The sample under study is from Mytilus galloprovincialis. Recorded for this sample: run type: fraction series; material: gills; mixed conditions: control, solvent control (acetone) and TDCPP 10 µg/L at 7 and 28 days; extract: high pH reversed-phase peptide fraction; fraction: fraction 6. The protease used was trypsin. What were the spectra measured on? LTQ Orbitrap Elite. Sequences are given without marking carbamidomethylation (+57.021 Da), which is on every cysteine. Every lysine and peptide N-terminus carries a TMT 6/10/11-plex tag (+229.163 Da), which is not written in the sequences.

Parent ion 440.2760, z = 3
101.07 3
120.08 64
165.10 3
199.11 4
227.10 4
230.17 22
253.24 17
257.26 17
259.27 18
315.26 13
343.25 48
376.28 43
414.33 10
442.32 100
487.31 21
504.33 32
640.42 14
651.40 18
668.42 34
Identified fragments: immonium Q (101.07); immonium F (120.08); int PE-CO (199.11); int PE (227.10); tag ion (230.17); a1 (315.26); b1 (343.25); y1 (376.28); a2 (414.33); b2 (442.32); y2-NH3 (487.31); y2 (504.33); a4 (640.42); y3 (651.40); b4 (668.42)
Call: LVPEFQK
Probability correct: 99%
Monoisotopic mass: 1317.8062 Da; Precursor mass error: -0.0 ppm; Bond coverage: 5 of 6; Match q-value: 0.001; Organism: Mytilus galloprovincialis; Neutral mass: 1317.806 Da